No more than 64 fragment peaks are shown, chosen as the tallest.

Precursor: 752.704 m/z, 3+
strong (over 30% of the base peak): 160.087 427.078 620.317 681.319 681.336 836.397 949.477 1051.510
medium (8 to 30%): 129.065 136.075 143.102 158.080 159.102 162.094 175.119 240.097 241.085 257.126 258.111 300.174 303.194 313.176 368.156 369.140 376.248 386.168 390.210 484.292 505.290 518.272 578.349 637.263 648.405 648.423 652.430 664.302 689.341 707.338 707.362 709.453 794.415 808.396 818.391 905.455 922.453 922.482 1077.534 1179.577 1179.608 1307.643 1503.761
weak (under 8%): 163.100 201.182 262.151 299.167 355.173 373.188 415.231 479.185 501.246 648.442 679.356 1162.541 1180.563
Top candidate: (+304.21)-AEDSEIQQEQIYQQSR, probability 99%
Calculated mass: 2255.0973 Da
Intensity explained: 59%
Cleavages seen: 15 of 15
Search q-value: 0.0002
Species: Mus musculus
Measured neutral mass: 2255.090 Da
Annotated peaks: y1 175.119 | y2 262.151 | y3 390.210 | y4 518.272 | y5 681.336 | y6 794.415 | y7 922.482 | y8 1051.510 | y9 1179.577 | y10 1307.643 | b1 376.248 | b2 505.290 | b3 620.317 | b4 707.362 | b5 836.397 | b6 949.477 | b7 1077.534 | y3-NH3 373.188 | y4-NH3 501.246 | y5-NH3 664.302 | y7-NH3 905.455 | y9-NH3 1162.541 | b4-H2O 689.341 | b5-H2O 818.391 | a4 679.356 | a5 808.396 | internal-QE-H2O 240.097 | internal-QQ 257.126 | internal-QE 258.111 | internal-QQE-H2O 368.156 | internal-QQE 386.168 | imm Y 136.075

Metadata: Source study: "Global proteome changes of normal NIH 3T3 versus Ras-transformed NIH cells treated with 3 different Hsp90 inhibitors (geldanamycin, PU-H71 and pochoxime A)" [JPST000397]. Taxonomy: Mus musculus. Recorded for this sample: material: cultured fibroblast cells; time: 24 h treatment; medium: DMEM with 10% fetal bovine serum; mixed in run: normal NIH-3T3 and Ras-transformed NIH-3T3 cells treated with vehicle (DMSO), geldanamycin, PU-H71 or pochoxime A. Peptides were generated by digestion with trypsin. Analysis was carried out on TripleTOF 5600.